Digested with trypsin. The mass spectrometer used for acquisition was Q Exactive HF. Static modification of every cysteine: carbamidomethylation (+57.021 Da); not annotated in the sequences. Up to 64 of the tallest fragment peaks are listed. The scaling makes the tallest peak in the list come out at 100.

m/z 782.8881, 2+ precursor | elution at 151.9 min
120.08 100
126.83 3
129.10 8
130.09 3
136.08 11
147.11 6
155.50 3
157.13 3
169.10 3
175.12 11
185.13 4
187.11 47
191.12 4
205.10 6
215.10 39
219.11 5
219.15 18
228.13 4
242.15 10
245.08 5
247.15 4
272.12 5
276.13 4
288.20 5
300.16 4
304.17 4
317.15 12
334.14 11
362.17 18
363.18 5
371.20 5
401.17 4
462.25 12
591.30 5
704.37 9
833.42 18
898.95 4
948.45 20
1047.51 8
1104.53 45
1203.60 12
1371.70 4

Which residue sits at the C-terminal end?
R, arginine.

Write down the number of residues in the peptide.
The peptide has 14 residues.

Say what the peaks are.
- y1, 175.12
- y3, 363.18
- y4, 462.25
- y6, 704.37
- y7, 833.42
- y8, 948.45
- y9, 1047.51
- y10, 1104.53
- y11, 1203.60
- b2, 215.10
- b3, 362.17
- a2, 187.11
- int VF-CO, 219.15
- int DE, 245.08
- int VF, 247.15
- int GVD, 272.12
- F immonium, 120.08

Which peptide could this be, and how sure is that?
DVFVGVDELEVGMR [99%]

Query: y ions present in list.
y1, y3, y4, y6, y7, y8, y9, y10 and y11.

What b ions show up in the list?
b2 and b3.

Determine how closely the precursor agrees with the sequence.
With a calculated m/z of 782.8874, the error comes to +0.9 ppm.

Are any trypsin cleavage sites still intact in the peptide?
No missed cleavages.